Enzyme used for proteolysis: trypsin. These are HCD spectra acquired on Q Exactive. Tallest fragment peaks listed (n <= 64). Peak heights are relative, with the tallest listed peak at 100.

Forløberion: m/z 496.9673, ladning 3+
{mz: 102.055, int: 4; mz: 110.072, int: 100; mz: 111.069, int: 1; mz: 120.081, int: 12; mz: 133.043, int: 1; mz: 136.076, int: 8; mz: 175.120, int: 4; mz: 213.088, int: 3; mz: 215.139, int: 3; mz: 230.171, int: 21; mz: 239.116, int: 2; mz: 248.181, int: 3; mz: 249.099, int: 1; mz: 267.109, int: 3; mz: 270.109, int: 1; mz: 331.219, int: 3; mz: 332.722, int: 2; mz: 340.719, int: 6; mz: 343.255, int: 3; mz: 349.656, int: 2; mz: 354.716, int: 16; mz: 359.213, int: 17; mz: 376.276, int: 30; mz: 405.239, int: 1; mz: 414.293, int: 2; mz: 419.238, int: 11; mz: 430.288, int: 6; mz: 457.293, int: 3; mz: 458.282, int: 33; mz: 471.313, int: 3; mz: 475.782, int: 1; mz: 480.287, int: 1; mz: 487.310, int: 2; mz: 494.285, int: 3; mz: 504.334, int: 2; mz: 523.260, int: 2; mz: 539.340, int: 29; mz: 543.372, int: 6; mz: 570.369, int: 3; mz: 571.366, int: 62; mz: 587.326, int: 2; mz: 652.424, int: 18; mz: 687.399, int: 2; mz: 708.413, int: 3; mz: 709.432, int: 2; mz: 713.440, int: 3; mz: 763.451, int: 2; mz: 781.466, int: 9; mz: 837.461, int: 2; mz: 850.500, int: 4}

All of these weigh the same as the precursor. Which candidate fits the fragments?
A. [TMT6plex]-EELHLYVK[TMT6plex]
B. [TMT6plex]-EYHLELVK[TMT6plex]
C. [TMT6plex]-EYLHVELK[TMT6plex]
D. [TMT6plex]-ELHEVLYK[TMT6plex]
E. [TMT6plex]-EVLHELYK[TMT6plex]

E, peptide [TMT6plex]-EVLHELYK[TMT6plex]. b and y ions that find a matching peak: 2 for A, 2 for B, 2 for C, 7 for D and 11 for E.

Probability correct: 99%
Peaks accounted for: 102.055 (imm E), 110.072 (imm H), 136.076 (imm Y), 230.171 (whole tag), 239.116 (internal HE-CO), 249.099 (internal HE-H2O), 267.109 (internal HE), 331.219 (a1), 354.716 (b4^2), 359.213 (b1), 376.276 (y1), 419.238 (b5^2), 430.288 (a2), 458.282 (b2), 475.782 (b6^2), 539.340 (y2), 543.372 (a3), 571.366 (b3), 652.424 (y3), 763.451 (y4-H2O), 781.466 (y4), 837.461 (b5)